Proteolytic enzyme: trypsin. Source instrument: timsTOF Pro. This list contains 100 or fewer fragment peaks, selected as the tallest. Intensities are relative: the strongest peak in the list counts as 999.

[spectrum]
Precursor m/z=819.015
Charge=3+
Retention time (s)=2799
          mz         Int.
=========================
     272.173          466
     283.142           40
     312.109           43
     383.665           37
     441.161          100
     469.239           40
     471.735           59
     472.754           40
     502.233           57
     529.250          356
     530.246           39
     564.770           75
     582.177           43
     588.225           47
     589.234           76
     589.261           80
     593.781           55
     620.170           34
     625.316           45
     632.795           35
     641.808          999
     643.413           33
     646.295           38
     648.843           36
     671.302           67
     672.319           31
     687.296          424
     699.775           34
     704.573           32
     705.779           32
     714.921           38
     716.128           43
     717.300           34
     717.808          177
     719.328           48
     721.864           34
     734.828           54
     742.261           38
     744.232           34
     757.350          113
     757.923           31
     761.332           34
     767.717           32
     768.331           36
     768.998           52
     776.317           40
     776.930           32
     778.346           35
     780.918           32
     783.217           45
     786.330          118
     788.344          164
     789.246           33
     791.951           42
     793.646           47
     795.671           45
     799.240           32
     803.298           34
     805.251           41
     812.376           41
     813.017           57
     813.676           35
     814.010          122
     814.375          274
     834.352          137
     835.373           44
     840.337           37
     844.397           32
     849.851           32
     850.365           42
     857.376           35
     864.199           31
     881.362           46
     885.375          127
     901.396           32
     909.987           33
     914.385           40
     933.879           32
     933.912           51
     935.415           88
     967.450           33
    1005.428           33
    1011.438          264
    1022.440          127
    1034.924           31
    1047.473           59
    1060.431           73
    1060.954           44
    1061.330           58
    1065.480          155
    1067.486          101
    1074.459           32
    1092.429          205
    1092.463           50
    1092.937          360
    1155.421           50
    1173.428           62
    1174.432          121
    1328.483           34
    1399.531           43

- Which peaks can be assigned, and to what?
  272.173 (y2); 502.233 (y4); 589.261 (y5); 757.350 (y7); 814.375 (y8); 471.735 (y9++); 529.250 (y10++); 564.770 (y11++); 641.808 (y13++); 717.300 (y14++); 834.352 (y16++); 312.109 (b2); 441.161 (b3); 588.225 (b4); 687.296 (b5); 788.344 (b6); 935.415 (b7); 1022.440 (b8); 1173.428 (b9); 699.775 (b12++); 849.851 (b15++); 933.879 (b17++); 1034.924 (b19++); 1092.429 (b20++); 632.795 (y13-H2O++); 1155.421 (b9-H2O); 813.017 (p-H2O+++); 469.239 (int. PGADK); 1092.937 (b20++ M+1)

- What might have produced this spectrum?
  1) C[Propionamide]HEFVTFSC[Trioxidation]PGADKGPASDDPR | probable, 90%

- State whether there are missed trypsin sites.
  The chain stayed uncut after K14, which makes 1.